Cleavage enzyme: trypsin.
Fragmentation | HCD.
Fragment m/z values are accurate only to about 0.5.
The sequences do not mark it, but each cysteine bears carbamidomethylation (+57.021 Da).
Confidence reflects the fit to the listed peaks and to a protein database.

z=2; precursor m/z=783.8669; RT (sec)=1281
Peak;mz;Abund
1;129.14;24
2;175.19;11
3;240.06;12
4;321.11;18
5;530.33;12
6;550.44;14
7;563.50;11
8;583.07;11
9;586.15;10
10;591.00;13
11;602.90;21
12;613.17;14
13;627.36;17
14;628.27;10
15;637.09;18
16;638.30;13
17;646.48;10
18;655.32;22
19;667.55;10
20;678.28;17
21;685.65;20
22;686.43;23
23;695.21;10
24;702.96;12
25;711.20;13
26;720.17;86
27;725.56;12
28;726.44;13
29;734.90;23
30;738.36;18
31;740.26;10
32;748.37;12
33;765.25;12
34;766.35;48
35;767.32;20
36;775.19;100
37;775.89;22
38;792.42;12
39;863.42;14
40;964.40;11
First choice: KEESETANKNDSSK, secure
Mods: none; Molecular formula: C61H103N19O29; Calculated monoisotopic mass: 1565.7169 Da; Precursor error: +1.5 ppm; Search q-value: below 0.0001; Precursor neutral mass: 1565.719 Da
Peaks accounted for: 129.14 -> y1-H2O | 240.06 -> b2-H2O | 321.11 -> y3 | 586.15 -> b5-NH3 | 591.00 -> y11²⁺ | 655.32 -> y12²⁺ | 678.28 -> y6 | 720.17 -> y13²⁺ | 792.42 -> y7 | 863.42 -> y8 | 964.40 -> y9